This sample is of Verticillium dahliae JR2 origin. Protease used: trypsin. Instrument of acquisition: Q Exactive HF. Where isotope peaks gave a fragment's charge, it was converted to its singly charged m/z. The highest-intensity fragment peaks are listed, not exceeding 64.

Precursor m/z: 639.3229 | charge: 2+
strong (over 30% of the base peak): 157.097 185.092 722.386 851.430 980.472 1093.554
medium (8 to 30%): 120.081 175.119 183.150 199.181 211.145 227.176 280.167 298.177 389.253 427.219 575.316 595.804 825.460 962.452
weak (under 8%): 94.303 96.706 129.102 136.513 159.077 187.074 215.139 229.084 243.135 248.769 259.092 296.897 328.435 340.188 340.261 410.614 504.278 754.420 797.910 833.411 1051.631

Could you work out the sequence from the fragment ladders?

Converting the precursor at m/z 639.3229 (2+) to neutral mass gives 1276.631 Da.

y series (read from the C-terminus; start 19.018, water plus a proton):
y1 175.119: +156.101 = R
y3 389.253: +214.134 = a gap that fits L/I + T (order open)
y4 504.278: +115.025 = D
y5 575.316: +71.038 = A
y6 722.386: +147.070 = F
y7 851.430: +129.044 = E
y8 980.472: +129.042 = E
y9 1093.554: +113.082 = L/I
The gap from the last y ion to the whole peptide (MH+) is 184.08, which corresponds to a gap that fits P + S (order open)

Series: b; read from: N-terminus; start: a proton (1.007):
b2 185.092: +184.085 = a gap that fits P + S (order open)
b3 298.177: +113.085 = L/I
b4 427.219: +129.042 = E

So far the sequence reads [184.085]LEEFAD[214.134]R, with masses in place of the unread parts. L is written for L/I.

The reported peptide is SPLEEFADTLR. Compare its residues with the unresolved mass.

The gap of 184.085 is SP, calculated 184.085.
The gap of 214.134 is TL, calculated 214.132.
Peptide mass: 1276.630 Da (calculated).

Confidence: confident
Peak identities: 980.472 [y8]; 851.430 [y7]; 1093.554 [y9]; 722.386 [y6]; 185.092 [b2]; 157.097 [a2]; 389.253 [y3]; 575.316 [y5]; 298.177 [b3]; 211.145 [PL internal]; 175.119 [y1]; 183.150 [PL-CO internal]; 120.081 [imm F]; 427.219 [b4]; 280.167 [b3-H2O]; 595.804 [y10++]; 962.452 [y8-H2O]; 215.139 [TL internal]; 504.278 [y4]; 243.135 [LE internal]; 340.188 [PLE internal]; 833.411 [y7-H2O]; 259.092 [EE internal]